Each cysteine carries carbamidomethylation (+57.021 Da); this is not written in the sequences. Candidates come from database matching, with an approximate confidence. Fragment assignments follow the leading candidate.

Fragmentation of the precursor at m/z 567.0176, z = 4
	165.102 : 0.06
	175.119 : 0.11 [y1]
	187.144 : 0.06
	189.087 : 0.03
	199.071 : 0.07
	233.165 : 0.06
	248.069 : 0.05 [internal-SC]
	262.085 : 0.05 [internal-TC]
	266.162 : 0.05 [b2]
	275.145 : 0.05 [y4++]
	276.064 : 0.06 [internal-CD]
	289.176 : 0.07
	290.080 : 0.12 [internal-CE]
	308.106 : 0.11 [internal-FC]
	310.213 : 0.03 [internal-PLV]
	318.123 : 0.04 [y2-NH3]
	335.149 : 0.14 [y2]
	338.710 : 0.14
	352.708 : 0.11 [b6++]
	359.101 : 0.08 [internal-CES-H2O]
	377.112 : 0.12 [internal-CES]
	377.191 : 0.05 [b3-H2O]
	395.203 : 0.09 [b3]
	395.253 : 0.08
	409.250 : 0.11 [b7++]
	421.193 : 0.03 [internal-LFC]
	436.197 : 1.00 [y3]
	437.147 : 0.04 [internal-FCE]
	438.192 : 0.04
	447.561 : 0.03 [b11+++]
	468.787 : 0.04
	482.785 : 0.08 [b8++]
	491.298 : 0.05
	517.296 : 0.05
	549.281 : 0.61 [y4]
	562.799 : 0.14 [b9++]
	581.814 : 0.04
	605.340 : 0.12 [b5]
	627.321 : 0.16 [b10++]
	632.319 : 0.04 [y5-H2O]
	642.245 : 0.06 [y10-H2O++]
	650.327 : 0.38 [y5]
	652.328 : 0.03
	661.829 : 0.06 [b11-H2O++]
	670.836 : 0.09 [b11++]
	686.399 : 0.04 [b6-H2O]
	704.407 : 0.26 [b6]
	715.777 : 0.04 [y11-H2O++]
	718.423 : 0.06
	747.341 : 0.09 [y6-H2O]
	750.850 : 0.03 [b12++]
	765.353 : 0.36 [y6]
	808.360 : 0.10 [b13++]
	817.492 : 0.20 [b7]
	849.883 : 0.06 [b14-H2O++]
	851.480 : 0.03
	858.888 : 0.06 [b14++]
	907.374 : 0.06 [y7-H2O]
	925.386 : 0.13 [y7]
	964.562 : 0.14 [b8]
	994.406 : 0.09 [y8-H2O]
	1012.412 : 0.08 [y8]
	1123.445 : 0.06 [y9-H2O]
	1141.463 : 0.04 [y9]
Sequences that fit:
1) KHEPLVLFCESCDTLTCR, probability 0.99
Mods: only the fixed ones | Molecular formula: C95H153N27O31S3 | Calculated mass: 2264.0388 Da | Error: +1.1 ppm | Share of listed intensity explained: 87% | Cleavages seen: 15 of 17 | Measured neutral mass: 2264.041 Da | Peptide ends: one end was not made by the enzyme | Order taken from the database: K1-H2, P4-L5

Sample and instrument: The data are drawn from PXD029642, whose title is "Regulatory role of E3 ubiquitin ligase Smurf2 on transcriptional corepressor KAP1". Material from Homo sapiens was analysed. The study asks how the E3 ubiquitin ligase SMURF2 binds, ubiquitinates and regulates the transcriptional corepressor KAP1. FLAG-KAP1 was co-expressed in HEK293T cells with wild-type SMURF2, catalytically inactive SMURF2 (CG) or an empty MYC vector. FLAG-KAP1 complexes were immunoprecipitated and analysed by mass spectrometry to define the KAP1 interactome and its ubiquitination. Sample details: strain: HEK293T; material: cells; genotype: FLAG-KAP1 overexpression. Cleavage enzyme: trypsin. Recorded with HCD fragmentation (instrument: Q Exactive).